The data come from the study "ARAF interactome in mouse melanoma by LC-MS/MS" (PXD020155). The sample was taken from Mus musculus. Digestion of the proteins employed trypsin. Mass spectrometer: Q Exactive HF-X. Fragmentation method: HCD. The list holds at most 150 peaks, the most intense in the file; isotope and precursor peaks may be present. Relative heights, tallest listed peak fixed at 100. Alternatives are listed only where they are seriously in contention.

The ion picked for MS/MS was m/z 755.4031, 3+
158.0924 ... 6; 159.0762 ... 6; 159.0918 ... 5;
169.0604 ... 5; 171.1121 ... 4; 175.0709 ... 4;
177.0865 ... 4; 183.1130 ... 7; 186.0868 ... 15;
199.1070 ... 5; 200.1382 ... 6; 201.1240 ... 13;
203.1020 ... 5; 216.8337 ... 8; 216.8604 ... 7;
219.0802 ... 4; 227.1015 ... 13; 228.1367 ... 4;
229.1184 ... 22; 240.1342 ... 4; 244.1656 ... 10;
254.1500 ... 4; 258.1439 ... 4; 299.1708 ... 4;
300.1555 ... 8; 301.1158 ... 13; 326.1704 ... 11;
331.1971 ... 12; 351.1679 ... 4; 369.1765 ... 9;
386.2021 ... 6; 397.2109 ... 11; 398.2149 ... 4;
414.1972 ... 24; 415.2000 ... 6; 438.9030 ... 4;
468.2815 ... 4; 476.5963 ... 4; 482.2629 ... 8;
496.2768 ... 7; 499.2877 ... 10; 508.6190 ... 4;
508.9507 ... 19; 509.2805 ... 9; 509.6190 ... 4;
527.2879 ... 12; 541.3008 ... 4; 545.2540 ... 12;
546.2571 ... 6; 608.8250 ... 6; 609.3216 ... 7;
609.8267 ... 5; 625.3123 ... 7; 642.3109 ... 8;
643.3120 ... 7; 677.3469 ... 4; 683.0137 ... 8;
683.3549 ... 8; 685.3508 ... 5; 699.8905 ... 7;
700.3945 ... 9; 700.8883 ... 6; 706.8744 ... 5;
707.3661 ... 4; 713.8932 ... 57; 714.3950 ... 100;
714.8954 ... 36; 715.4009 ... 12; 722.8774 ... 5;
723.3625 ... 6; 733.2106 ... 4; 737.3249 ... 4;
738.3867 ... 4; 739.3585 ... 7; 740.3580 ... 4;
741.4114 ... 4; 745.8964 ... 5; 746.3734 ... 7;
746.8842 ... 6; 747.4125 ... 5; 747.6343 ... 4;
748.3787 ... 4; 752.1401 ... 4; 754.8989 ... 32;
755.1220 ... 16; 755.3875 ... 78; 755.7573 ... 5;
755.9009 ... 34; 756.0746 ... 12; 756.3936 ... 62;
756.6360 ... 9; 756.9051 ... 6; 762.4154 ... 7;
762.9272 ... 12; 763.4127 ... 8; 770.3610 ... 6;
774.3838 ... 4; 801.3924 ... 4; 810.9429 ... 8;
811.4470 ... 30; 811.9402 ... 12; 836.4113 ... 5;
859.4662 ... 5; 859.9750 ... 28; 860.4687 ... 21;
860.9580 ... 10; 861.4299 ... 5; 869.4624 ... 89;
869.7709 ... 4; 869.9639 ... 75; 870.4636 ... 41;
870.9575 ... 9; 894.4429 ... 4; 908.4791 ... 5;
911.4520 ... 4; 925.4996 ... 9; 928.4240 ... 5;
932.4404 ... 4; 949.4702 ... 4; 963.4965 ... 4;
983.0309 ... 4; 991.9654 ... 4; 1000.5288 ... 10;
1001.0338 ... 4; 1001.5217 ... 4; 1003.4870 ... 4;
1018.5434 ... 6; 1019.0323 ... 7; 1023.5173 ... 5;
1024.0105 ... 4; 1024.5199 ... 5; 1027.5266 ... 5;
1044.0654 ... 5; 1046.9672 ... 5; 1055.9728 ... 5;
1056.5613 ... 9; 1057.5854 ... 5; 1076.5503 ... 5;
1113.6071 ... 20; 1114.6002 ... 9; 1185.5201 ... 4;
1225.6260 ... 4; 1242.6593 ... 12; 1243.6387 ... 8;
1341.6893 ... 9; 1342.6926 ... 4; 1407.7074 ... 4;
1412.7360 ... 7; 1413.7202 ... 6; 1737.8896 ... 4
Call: LDANIPEVAVEGPEGKWKSPK 0.99
Modified residues: none
Calculated mass: 2263.1848 Da
Share of listed intensity explained: 29%
Cleavages seen: 9 of 20
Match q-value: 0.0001
Protein: AHNAK nucleoprotein (Ahnak, E9Q616)
Position in protein: 2337-2357
Organism: Mus musculus
Measured neutral mass: 2263.187 Da
Order not shown by the fragments: L1-D2, P6-V8, A9-V10, G12-K18, P20-K21
Marked peaks: 159.09 Imm-W, 201.12 a2, 229.12 b2, 244.17 y2, 299.17 internal ANI, 300.16 b3, 301.12 internal DAN, 326.17 internal PEV, 331.20 y3, 386.20 a4, 397.21 internal PEVA, 398.21 internal PEVA iso1, 414.20 b4, 415.20 b4 iso1, 496.28 internal PEVAV, 499.29 a5, 527.29 b5, 706.87 y13^2, 747.41 y14-18^2, 860.96 y16-17^2, 869.46 y16^2, 869.96 y16^2 iso1, 870.46 y16^2 iso2, 870.96 y16^2 iso3, 894.44 b17-18^2, 983.03 y18^2, 1018.54 y19^2, 1113.61 y10, 1225.63 y11-17, 1242.66 y11, 1412.74 y13